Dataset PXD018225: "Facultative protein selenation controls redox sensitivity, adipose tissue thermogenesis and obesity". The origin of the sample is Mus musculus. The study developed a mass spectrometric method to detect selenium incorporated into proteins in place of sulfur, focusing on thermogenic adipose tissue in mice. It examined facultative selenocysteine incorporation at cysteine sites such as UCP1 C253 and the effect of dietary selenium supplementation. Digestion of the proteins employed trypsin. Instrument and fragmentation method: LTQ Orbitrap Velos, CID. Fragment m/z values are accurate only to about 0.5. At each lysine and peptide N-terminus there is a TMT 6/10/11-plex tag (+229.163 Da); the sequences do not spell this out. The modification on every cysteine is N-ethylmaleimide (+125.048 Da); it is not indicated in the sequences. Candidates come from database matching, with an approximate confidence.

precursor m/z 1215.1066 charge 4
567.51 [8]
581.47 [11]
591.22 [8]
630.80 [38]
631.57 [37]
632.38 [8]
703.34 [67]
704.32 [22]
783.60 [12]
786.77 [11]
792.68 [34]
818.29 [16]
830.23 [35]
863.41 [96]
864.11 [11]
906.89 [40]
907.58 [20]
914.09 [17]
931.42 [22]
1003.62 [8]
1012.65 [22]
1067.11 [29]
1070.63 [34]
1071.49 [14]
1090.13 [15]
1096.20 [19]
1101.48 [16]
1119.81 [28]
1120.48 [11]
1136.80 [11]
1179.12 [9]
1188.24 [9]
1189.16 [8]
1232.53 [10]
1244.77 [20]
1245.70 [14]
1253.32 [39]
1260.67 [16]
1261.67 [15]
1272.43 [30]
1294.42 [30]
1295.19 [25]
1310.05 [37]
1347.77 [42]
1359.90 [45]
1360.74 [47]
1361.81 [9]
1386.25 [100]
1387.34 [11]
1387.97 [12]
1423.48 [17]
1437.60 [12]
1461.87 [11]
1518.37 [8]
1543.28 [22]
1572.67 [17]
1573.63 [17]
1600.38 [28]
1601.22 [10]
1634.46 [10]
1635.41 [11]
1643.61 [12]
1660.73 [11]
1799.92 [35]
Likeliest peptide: MDDKNVVPICQPSAGVHIVMPGYYSPENMGLLDPATSDGR (90%)
PTMs: only the fixed ones; Molecular formula: C206[13C]8H336N52[15N]2O66S4; Monoisotopic mass: 4856.3688 Da; Precursor error: +5.9 ppm; Cleavages seen: 17 of 39; Protein: Glycerol-3-phosphate dehydrogenase, mitochondrial (Gpd2, Q64521); Protein's organism: Mus musculus; Precursor neutral mass: 4856.397 Da; Residues whose order the peaks leave open: M1-D3, K4-V6, P8-Q11, P12-V16, P21-Y23, P26-N28, G30-L31, P34-R40
Peaks accounted for: 581.47 is b6++, 591.22 is b3, 630.80 is b7++, 703.34 is y7, 704.32 is y7 13C, 818.29 is y8, 906.89 is b20+++, 914.09 is b11++, 931.42 is y9, 1012.65 is b23+++, 1067.11 is b24+++, 1070.63 is y20++, 1096.20 is b25+++, 1101.48 is y11, 1119.81 is b16++, 1188.24 is b17++, 1232.53 is y12, 1244.77 is b18++, 1253.32 is b29+++, 1260.67 is b7, 1261.67 is b7 13C, 1294.42 is b19++, 1347.77 is b32+++, 1359.90 is b20++, 1518.37 is b23++, 1572.67 is y15, 1573.63 is y15 13C, 1634.46 is b25-H2O++, 1643.61 is b25++